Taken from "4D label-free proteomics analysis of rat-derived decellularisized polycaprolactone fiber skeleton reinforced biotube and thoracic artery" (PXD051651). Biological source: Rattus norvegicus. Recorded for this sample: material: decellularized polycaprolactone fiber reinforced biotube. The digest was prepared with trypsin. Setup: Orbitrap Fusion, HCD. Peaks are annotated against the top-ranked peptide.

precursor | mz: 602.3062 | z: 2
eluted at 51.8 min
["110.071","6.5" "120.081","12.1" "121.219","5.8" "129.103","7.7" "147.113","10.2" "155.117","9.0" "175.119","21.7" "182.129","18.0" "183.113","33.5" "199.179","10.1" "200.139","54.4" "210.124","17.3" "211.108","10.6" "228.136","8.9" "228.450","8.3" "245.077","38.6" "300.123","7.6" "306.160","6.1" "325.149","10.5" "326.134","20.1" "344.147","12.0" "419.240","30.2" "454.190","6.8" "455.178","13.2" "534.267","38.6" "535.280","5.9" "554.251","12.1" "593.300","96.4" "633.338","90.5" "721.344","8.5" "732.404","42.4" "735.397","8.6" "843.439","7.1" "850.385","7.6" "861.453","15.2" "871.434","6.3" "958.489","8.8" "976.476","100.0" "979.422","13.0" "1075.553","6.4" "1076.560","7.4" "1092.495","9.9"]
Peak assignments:
ion	m/z
y1	175.119
y2	306.160
y3	419.240
y4	534.267
y5	633.338
y6	732.404
y7	861.453
y8	976.476
y9	1075.553
b2	228.136
y7-H2O	843.439
b2-H2O	210.124
b2-NH3	211.108
b3-H2O	325.149
b3-NH3	326.134
b4-H2O	454.190
b4-NH3	455.178
b5-NH3	554.251
a2	200.139
parent-H2O++	593.300
int. DE	245.077
int. VDE	344.147
y9 isotope	1076.560
Proposed peptide: QVDEVVDIMR
Match confidence: 99%
Modified residues: none
Molecular formula: C50H86N14O18S
Backbone bonds with an ion: 9 of 9
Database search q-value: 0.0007
Observed mass: 1202.598 Da
Cleavage: one end was not made by the enzyme